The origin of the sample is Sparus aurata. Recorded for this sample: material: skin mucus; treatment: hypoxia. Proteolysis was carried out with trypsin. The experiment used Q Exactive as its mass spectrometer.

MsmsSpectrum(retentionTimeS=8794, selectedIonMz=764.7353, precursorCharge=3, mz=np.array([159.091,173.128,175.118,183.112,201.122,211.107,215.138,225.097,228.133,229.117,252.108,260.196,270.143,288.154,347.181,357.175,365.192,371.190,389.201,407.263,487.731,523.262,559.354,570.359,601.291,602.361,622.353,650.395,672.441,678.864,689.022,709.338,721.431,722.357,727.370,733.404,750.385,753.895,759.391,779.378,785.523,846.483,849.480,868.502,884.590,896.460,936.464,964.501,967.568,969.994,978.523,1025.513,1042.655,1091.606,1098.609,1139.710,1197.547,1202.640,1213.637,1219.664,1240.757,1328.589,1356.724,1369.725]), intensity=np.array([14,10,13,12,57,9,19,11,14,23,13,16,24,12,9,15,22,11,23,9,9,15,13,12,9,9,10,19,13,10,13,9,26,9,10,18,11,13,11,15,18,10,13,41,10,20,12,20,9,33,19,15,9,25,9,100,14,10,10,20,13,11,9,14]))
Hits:
1) INHSALNWHQLENLTNFIK (near certain, 99%)
Chemical formula: C104H158N30O29 | Intensity explained: 32% | Bond coverage: 13 of 18 | Species: Sparus aurata | Order not fixed by the main ion series: I1-N2, S4-A5, L6-N7, T15-N16, I18-K19
Ions assigned:
159.091 imm W
211.107 b2-NH3
228.133 b2
260.196 y2
347.181 b3-H2O
357.175 int LEN
365.192 b3
371.190 int QLE
407.263 y3
523.262 b5
601.291 b10^2
622.353 y5
678.864 y11^2
689.022 y17^3
722.357 b12^2
750.385 b7
779.378 b13^2
849.480 y7
936.464 b8
964.501 y16^2
978.523 y8
1091.606 y9
1202.640 y10-NH3
1219.664 y10
1356.724 y11